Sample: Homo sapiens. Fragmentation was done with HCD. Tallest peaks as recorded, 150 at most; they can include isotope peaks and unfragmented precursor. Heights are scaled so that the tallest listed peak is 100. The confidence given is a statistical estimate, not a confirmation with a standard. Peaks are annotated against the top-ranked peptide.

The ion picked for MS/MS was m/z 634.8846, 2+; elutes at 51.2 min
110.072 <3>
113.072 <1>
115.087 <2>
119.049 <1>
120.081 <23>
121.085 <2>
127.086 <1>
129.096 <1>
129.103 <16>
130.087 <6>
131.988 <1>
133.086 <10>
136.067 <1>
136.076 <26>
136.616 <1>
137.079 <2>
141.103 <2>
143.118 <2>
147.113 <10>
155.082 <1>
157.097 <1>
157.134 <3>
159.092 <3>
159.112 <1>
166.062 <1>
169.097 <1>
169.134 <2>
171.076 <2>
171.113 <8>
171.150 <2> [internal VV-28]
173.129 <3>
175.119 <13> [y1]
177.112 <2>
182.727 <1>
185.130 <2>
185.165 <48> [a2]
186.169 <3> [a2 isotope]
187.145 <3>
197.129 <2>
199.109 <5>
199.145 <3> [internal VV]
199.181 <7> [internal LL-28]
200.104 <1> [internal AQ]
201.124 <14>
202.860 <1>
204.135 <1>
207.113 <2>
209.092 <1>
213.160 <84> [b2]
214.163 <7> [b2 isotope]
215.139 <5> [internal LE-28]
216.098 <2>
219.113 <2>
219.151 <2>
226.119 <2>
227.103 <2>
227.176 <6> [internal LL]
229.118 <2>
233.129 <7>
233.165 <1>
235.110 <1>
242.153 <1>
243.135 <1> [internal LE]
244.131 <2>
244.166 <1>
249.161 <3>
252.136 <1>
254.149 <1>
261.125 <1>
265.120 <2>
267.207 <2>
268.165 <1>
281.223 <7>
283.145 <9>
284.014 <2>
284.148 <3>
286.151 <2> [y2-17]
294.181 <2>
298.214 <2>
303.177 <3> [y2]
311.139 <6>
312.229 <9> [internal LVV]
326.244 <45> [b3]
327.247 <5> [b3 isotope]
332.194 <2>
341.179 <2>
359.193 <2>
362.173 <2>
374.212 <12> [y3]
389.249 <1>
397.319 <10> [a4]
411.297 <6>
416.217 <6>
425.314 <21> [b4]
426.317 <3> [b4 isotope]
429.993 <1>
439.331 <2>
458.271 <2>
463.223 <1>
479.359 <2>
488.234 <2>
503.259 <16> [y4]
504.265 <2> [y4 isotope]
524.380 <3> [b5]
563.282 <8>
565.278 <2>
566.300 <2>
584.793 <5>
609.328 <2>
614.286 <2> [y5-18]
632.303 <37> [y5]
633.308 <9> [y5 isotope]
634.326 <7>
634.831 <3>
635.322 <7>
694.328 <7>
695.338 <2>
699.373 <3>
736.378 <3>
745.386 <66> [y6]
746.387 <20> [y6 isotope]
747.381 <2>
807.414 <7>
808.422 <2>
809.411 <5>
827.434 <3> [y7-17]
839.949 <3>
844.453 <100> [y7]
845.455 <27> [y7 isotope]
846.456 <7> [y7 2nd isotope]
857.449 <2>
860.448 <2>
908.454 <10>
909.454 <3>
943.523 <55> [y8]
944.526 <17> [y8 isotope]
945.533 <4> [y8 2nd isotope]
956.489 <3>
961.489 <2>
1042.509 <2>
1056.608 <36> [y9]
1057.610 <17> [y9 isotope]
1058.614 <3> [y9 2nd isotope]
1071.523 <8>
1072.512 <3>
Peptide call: VLLVVLEEAQR - very strong, 99%
Modifications: none; Formula: C57H101N15O17; Precursor error: +3.7 ppm; Share of listed intensity explained: 66%; Cleavages seen: 9 of 10; Protein match: Cobalamin binding intrinsic factor (CBLIF, P27352); Location: 342-352; Order taken from the database: V1-L2